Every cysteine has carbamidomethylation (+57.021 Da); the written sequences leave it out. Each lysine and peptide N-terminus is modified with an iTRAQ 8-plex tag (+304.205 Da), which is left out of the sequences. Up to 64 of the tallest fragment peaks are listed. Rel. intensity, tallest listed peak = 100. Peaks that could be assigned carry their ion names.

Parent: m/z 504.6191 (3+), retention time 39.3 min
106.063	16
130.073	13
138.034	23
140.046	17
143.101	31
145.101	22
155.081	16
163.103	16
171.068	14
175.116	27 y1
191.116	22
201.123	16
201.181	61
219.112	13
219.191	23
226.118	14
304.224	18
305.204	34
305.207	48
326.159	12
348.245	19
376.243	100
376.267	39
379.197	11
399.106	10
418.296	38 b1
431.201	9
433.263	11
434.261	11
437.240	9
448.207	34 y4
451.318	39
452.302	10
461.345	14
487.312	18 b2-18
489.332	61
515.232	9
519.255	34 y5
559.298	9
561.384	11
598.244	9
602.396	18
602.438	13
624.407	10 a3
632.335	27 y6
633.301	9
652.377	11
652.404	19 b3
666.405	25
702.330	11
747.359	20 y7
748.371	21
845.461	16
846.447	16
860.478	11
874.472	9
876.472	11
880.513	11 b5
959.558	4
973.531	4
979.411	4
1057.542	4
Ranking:
1) ISFIDLAGSER: 0.50
2) LSFIDLAGSER: 0.50
Mass alone cannot separate the I and L versions.
Measured neutral mass: 1510.835 Da

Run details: The sample material stems from Arachis hypogaea. Experimental condition: run type: fraction series; material: shell; extract: high-pH reversed-phase peptide fraction; itraq channels: mixed treatment conditions. Peptides were generated by digestion with trypsin. Acquisition instrument: TripleTOF 5600.